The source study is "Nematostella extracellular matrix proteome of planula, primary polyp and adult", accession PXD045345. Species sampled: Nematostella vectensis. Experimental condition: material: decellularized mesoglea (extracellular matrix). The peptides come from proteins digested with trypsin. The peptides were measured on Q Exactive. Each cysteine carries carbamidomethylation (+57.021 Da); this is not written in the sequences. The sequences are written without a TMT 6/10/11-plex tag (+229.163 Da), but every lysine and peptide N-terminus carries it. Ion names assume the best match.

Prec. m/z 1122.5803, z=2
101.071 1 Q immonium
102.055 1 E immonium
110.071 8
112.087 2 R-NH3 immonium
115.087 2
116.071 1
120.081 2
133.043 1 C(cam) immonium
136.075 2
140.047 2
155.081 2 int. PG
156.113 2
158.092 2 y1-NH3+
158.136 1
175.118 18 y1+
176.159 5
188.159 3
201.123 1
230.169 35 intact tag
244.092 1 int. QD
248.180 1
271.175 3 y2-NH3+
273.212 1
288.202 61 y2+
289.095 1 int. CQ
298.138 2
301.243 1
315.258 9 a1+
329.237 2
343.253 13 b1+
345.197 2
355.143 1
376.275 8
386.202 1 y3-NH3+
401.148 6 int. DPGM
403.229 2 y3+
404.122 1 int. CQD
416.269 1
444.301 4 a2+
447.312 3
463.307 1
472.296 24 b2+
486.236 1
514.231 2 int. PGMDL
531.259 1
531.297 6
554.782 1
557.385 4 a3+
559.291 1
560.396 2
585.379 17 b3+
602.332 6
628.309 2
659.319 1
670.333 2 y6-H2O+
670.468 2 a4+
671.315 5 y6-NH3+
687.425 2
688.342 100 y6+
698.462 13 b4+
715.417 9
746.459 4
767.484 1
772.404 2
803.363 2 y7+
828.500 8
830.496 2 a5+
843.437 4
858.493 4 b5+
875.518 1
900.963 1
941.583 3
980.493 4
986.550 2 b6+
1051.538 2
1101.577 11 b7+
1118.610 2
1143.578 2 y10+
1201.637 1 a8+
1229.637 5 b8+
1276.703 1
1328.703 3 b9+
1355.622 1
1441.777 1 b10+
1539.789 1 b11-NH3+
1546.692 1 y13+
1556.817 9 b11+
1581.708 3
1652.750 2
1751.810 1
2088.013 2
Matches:
- IELLCQDQVLDPGMDLR	0.99
Monoisotopic mass: 2243.1493 Da | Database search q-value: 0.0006 | Protein's organism: Nematostella vectensis | Stretches of unproven order: P12-M14